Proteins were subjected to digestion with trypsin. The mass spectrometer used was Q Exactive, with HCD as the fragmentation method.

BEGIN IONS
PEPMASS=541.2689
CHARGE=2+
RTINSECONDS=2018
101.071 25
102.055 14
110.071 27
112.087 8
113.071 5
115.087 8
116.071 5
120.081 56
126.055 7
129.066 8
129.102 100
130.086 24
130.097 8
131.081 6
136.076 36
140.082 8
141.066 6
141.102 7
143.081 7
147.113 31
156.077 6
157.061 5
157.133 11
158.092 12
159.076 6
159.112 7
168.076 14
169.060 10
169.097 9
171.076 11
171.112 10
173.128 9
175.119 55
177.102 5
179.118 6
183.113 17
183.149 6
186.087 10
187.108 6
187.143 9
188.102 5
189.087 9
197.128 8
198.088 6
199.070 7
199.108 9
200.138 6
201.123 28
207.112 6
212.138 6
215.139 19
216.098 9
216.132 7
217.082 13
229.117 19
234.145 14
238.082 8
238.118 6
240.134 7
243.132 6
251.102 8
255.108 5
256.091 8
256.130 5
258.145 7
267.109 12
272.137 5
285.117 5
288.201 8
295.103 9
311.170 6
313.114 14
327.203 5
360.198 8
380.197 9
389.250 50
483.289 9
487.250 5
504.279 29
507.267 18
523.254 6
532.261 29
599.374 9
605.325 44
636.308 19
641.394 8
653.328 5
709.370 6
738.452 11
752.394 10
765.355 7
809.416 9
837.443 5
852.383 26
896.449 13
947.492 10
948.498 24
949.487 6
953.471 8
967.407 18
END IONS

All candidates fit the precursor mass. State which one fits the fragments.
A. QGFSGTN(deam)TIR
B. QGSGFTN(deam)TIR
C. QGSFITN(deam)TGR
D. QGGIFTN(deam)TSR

B - QGSGFTN(deam)TIR.

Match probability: 99%
Explained peaks:
m/z 120.081: F immonium
m/z 175.119: y1
m/z 389.250: y3
m/z 605.325: y5
m/z 504.279: y4
m/z 532.261: parent-H2O++
m/z 101.071: a1
m/z 168.076: b2-H2O
m/z 313.114: b4-NH3
m/z 896.449: y8
m/z 158.092: a2
m/z 752.394: y6
m/z 169.060: b2-NH3
m/z 186.087: b2
m/z 809.416: y7
m/z 256.091: b3-NH3
m/z 288.201: y2
m/z 953.471: y9
m/z 112.087: R-NH3 immonium
m/z 487.250: y4-NH3
m/z 255.108: b3-H2O